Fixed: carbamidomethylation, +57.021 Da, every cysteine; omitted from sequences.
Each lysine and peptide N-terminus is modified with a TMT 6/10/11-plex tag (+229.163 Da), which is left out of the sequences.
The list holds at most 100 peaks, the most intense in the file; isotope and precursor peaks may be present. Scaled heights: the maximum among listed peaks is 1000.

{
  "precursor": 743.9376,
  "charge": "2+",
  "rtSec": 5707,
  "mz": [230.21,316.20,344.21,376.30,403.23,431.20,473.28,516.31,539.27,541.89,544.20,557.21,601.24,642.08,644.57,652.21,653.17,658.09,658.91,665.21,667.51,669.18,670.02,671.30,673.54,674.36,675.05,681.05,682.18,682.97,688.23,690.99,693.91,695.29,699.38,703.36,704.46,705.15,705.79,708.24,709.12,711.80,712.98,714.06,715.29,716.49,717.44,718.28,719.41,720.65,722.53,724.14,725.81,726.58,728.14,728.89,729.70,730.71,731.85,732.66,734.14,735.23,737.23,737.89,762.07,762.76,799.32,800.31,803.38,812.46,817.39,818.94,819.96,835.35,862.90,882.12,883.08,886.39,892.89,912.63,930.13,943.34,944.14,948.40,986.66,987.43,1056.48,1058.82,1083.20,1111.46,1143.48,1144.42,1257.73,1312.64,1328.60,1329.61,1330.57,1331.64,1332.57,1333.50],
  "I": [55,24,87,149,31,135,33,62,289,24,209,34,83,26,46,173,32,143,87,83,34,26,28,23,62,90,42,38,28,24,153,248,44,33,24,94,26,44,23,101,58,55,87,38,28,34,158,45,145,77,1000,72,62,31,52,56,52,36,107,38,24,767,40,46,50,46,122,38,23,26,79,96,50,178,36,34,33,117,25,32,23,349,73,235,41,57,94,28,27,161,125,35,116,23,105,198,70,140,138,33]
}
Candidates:
#1 NSLGSFIYK [secure, 99%]
Intensity explained: 40% | Cleavages seen: 8 of 8 | Protein: Mediator of RNA polymerase II transcription subunit 8 (Med8, Q9D7W5)
Fragment ions:
* 376.30 = y(1)
* 539.27 = y(2)
* 652.21 = y(3)
* 799.32 = y(4)
* 886.39 = y(5)
* 943.34 = y(6)
* 1056.48 = y(7)
* 1143.48 = y(8)
* 344.21 = b(1)
* 431.20 = b(2)
* 544.20 = b(3)
* 601.24 = b(4)
* 688.23 = b(5)
* 835.35 = b(6)
* 948.40 = b(7)
* 1111.46 = b(8)
* 671.30 = b(5)-NH3
* 817.39 = b(6)-H2O
* 735.23 = p-H2O(2+)
* 653.17 = y(3) 13C
* 800.31 = y(4) 13C
* 1144.42 = y(8) 13C

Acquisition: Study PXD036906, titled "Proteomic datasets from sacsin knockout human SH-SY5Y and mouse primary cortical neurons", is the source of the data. Derived from Mus musculus. enzyme=trypsin. Peptide fragmentation: CID. Fragment masses are of low resolution, good to about 0.5 m/z.